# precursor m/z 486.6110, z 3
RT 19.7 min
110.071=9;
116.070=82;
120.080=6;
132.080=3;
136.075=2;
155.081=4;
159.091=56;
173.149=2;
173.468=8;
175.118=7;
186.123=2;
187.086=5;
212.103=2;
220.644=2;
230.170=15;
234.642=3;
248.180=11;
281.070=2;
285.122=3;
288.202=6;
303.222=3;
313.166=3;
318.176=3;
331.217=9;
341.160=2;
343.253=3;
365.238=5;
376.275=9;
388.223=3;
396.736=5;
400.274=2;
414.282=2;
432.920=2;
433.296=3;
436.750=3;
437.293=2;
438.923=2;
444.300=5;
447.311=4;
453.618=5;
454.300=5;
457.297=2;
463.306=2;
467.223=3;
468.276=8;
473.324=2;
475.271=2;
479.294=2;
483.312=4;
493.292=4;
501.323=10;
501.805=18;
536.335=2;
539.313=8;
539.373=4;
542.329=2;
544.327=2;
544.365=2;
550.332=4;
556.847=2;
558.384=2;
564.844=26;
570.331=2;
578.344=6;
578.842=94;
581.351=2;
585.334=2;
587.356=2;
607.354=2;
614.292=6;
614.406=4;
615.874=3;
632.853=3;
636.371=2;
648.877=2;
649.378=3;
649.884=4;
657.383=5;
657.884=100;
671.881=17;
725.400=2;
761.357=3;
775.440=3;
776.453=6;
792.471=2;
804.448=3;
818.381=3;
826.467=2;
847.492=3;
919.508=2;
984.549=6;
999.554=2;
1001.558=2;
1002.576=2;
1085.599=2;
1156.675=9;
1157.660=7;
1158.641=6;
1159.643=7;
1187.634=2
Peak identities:
116.07 y1 +P
919.51 y8
331.22 b1 +[TMT6plex]-T
468.28 b2 +H
234.64 b2^2+
539.31 b3 +A
636.37 b4 +P
792.47 b5 +R
396.74 b5^2+
501.81 b7^2+ +PL
550.33 b8^2+ +P
1156.68 b9 +G
578.84 b9^2+
671.88 b10^2+ +W
341.16 y3-18
775.44 b5-17
388.22 b5-17^2+
436.75 b6-17^2+
493.29 b7-17^2+
570.33 b9-17^2+
303.22 a1
155.08 internal PG
110.07 imm H
159.09 imm W
230.17 intact tag
Shortlist: {"[TMT6plex]-THAPRPLPGWP": "99%"}
Modified residues: a TMT 6/10/11-plex tag on the N-terminus
Calculated mass: 1456.8142 Da
Precursor error: -2.1 ppm
Backbone bonds with an ion: 9 of 10
Source protein: Probable alpha/beta-glucosidase agdC (CTHT_0050770, G0SD45)
Taxon: Chaetomium thermophilum
Measured neutral mass: 1456.811 Da
Specificity: one end was not made by the enzyme
Order not fixed by the main ion series: P6-L7

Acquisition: Origin (species): Thermochaetoides thermophila. The sample: strain: CGMCC 3.17990; material: mycelium; medium: CCM medium; time: 3 days growth; temperature: 30, 50 and 55 °C mixed in one TMT set; fraction: 10. The digestion used trypsin. Which instrument and fragmentation? Q Exactive Plus and HCD.